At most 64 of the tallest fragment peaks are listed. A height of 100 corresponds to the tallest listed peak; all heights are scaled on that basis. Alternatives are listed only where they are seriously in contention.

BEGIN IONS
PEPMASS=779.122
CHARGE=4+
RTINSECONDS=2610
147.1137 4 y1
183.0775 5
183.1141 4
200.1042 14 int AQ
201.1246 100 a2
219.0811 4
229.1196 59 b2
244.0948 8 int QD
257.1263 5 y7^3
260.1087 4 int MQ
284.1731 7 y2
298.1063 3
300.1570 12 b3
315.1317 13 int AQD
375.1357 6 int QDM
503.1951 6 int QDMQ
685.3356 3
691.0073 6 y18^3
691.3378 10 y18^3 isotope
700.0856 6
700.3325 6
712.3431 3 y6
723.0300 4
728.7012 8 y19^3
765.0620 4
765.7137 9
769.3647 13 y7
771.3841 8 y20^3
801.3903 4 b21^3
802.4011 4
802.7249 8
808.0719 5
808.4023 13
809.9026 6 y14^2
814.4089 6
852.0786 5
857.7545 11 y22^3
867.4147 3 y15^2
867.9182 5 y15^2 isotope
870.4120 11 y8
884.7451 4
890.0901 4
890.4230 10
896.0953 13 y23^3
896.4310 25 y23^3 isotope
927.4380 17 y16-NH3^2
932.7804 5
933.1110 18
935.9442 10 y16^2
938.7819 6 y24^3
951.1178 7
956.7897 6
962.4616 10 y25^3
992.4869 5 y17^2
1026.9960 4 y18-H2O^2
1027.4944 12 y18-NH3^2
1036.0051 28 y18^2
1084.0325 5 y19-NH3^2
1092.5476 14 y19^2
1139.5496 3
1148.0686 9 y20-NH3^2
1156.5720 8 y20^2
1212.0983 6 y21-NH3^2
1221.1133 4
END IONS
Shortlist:
  DLAQDMQQISLHDRPLMNHTGGEQNHK [0.99]
PTMs: none | Formula: C128H205N43O44S2 | Theoretical neutral mass: 3112.4567 Da | Bond coverage: 16 of 26 | Source protein: Bifunctional UDP-N-acetylglucosamine transferase and deubiquitinase ALG13 (LOC113500182, A0A7E5W7U2) | Position in protein: 657-683 | Observed mass: 3112.459 Da

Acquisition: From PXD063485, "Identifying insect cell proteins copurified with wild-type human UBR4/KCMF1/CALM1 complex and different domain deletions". The sample comes from Trichoplusia ni. The sample: strain: High Five cells; material: purified recombinant human UBR4/KCMF1/CALM1 complex with copurified insect proteins; extract: HisTrap affinity and size-exclusion purification. Proteins were digested with trypsin. These are HCD spectra acquired on Orbitrap Exploris 480.